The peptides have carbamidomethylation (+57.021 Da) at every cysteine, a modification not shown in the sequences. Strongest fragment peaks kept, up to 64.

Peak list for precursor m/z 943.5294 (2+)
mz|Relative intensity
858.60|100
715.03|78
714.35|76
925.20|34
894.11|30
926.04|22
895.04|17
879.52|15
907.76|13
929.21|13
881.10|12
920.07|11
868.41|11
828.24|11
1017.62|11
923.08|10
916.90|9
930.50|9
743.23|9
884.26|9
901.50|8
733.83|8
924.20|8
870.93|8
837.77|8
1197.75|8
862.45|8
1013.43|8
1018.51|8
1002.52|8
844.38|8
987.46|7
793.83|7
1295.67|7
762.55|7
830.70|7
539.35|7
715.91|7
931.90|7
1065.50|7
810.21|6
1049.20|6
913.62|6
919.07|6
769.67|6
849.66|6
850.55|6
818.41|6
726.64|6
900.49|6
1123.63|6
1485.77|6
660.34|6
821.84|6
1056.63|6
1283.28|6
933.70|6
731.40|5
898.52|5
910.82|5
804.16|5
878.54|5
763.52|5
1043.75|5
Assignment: GLPPILTALEVQDHNIR (prob. 0.90)
Chemical formula: C84H140N24O25
Monoisotopic mass: 1885.0421 Da
Explained intensity: 17%
Matched peaks: y4 539.35, y9 1123.63, y11 1295.67, b14++ 743.23, b10-H2O 987.46, y15++ or b9-H2O 858.60

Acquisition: Sample source (organism): Ceratopteris richardii. Experimental condition: run type: fraction series; material: frond extract; extract: native extract, size exclusion chromatography. Proteolytic enzyme: trypsin. Mass spectrometer: Orbitrap Fusion. Fragments were measured at unit resolution, so match them within 0.5 m/z.